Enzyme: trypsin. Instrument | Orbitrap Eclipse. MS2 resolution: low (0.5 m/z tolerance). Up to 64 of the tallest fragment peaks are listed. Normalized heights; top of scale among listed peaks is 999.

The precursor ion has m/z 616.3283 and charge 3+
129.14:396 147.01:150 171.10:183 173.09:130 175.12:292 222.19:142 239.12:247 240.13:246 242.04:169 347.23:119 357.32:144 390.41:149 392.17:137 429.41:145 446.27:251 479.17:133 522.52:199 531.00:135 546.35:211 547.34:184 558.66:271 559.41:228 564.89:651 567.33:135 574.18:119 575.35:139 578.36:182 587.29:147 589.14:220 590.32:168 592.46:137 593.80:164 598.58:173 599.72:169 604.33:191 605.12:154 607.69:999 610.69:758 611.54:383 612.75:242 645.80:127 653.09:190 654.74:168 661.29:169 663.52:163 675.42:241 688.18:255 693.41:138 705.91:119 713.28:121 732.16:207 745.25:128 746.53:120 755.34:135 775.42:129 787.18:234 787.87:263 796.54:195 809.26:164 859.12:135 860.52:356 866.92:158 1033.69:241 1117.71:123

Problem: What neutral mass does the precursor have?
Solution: Taking the proton mass 1.00728 off the m/z and then multiplying by 3 gives 1845.963 Da.

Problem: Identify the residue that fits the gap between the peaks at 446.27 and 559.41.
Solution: Subtraction gives 113.14, which matches the residue mass of leucine or isoleucine (L/I) (113.08).

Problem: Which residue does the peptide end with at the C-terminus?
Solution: The residue is arginine (R).

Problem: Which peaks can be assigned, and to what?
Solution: 129.14 [b2++], 175.12 [y1], 239.12 [b2-H2O], 357.32 [a3 or y3-H2O], 446.27 [y4], 559.41 [y5], 610.69 [precursor-H2O+++], 675.42 [y11++], 732.16 [y12++]

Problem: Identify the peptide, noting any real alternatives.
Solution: QKQLQKEM[Oxidation]EELATVR
Estimated confidence: 0.99
Also possible: none

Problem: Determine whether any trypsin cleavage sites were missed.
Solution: missed=2; after K2 and K6.

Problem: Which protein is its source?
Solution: ATPase, AAA family protein (TGME49_234420, A0A125YNK2), residues 72 to 86.